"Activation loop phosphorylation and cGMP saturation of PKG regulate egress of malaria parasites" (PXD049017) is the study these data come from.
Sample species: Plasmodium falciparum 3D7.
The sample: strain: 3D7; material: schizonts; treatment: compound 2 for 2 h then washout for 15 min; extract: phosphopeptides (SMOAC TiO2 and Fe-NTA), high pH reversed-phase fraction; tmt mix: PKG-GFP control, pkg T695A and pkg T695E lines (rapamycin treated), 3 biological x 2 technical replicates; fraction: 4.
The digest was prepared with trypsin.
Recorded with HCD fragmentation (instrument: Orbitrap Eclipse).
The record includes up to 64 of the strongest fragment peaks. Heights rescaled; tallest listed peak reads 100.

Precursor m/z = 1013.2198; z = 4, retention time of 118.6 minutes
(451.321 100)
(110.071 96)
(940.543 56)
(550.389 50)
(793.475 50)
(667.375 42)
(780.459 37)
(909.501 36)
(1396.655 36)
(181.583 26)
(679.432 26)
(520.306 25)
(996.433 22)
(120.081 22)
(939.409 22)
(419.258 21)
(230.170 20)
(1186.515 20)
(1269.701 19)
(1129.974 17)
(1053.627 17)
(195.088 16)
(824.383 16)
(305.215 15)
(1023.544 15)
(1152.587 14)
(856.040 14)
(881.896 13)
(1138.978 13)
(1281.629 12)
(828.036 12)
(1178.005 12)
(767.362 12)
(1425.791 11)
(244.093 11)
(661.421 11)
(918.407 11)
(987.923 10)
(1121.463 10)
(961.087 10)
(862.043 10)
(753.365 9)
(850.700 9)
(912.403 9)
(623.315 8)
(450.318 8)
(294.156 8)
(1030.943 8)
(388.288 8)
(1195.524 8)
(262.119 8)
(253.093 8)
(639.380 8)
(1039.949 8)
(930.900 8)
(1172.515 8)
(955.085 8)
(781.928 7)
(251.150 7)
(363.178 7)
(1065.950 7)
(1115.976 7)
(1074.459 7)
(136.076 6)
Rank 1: [+304.2071]-NTFLENEEDHNDDNSS[+79.9663]ELHGVSEIFNEVK[+304.2071] (possible, 60%) or [+304.2071]-NTFLENEEDHNDDNS[+79.9663]SELHGVSEIFNEVK[+304.2071] (possible, 40%)
From protein: U4/U6.U5 tri-snRNP-associated protein 1, putative (PF3D7_0323700, O97303)
Species: Plasmodium falciparum
Precursor neutral mass: 4048.850 Da
Peak identities under the best match: 451.321 y1, 550.389 y2, 679.432 y3, 793.475 y4, 940.543 y5, 1053.627 y6, 1269.701 y8, 1425.791 y10, 781.928 y11^2+, 419.258 b1, 520.306 b2, 667.375 b3, 780.459 b4, 909.501 b5, 1023.544 b6, 1152.587 b7, 1281.629 b8, 1396.655 b9, 767.362 b10^2+, 824.383 b11^2+, 881.896 b12^2+, 939.409 b13^2+, 996.433 b14^2+, 1039.949 b15^2+, 661.421 y3-H2O, 930.900 b13-NH3^2+, 987.923 b14-NH3^2+, 1030.943 b15-H2O^2+, 1074.459 b16-H3PO4^2+, 1138.978 b17-H3PO4^2+, 1195.524 b18-H3PO4^2+, 639.380 a3, 195.088 internal-HG, 244.093 internal-EN, 251.150 internal-LH, 253.093 internal-DH, 262.119 internal-FN, 294.156 internal-HGV, 110.071 H immonium, 120.081 F immonium, 305.215 intact tag